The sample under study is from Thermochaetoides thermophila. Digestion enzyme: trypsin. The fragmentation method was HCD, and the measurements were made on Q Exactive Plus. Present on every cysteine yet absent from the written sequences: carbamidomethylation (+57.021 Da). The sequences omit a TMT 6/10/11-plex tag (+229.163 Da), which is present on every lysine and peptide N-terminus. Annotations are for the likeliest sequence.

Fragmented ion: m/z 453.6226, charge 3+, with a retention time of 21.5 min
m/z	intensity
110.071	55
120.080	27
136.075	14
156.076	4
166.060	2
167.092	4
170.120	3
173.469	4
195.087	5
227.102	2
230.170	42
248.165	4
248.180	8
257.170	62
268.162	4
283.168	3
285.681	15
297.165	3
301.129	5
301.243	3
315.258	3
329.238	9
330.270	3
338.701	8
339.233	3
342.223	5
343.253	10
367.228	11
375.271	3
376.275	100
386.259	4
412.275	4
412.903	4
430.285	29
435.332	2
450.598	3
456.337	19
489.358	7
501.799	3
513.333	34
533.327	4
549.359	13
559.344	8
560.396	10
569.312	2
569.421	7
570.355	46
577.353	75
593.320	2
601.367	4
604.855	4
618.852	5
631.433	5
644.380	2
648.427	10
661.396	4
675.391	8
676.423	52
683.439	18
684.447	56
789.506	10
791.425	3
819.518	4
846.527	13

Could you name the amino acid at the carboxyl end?
The residue is lysine (K).

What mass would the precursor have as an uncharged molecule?
The expression (m/z − 1.00728) × 3 evaluates to 1357.846 Da.

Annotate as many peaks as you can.
- y1 +K, 376.275
- y2 +H, 513.333
- y2²⁺, 257.170
- y3 +G, 570.355
- y3²⁺, 285.681
- y4 +L, 683.439
- y4²⁺, 342.223
- b1 +V, 329.238
- b2 +T, 430.285
- b3 +F, 577.353
- b4 +V, 676.423
- b5 +L, 789.506
- b6 +G, 846.527
- b2-H2O, 412.275
- b3-H2O, 559.344
- a1, 301.243
- a3, 549.359
- a4, 648.427
- GH-CO internal, 167.092
- GH internal, 195.087
- immonium H, 110.071
- immonium F, 120.080
- whole tag, 230.170

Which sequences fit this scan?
{"VTFVLGHK": "confident"}

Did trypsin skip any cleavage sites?
There are none.

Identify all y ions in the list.
y1, y2, y3 and y4.

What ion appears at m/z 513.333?
The m/z 513.333 peak is y2, meaning the last 2 residues (HK), charge 1+.

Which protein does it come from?
Enoyl reductase (ER) domain-containing protein (CTHT_0017840, G0S2N2, Chaetomium thermophilum), residues 250 to 257.